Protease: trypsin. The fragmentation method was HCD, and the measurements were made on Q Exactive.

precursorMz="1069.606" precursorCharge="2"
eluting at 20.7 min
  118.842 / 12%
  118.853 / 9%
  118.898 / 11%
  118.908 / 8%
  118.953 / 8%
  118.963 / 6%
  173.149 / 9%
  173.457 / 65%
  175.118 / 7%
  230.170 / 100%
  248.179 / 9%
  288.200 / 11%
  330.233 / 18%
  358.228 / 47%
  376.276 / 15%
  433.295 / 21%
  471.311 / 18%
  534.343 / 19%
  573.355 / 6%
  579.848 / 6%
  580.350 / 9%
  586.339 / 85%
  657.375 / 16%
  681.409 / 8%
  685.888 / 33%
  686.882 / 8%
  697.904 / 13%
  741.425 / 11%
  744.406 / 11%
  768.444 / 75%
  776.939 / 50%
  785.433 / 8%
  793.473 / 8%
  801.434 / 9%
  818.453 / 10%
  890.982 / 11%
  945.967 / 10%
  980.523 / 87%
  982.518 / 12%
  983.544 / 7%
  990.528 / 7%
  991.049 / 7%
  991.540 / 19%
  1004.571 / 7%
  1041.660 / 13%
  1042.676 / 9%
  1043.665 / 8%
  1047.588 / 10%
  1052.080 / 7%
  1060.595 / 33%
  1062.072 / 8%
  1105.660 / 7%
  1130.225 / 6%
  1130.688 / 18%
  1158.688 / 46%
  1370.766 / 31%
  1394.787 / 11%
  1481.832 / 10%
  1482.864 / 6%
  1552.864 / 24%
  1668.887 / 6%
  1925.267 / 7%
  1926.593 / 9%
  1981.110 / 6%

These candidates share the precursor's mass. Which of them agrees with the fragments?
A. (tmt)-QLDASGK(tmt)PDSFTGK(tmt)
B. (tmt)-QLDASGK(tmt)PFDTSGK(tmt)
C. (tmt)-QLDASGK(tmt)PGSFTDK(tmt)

Candidate A.

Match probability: 99%
Peak labels: tag ion at 230.170, a1 at 330.233, b1 at 358.228, y1 at 376.276, y2 at 433.295, b2 at 471.311, y3 at 534.343, internal ASGK(tmt) at 573.355, b7++ at 579.848, b7++ isotope at 580.350, b3 at 586.339, b4 at 657.375, y4 at 681.409, b9++ at 685.888, y9++ at 697.904, y10++ at 741.425, b5 at 744.406, y5 at 768.444, y11++ at 776.939, b6 at 801.434, y7 at 980.523, prec-H2O++ at 1060.595, a7 at 1130.688, b7 at 1158.688, b9 at 1370.766, y9 at 1394.787, y10 at 1481.832, y11 at 1552.864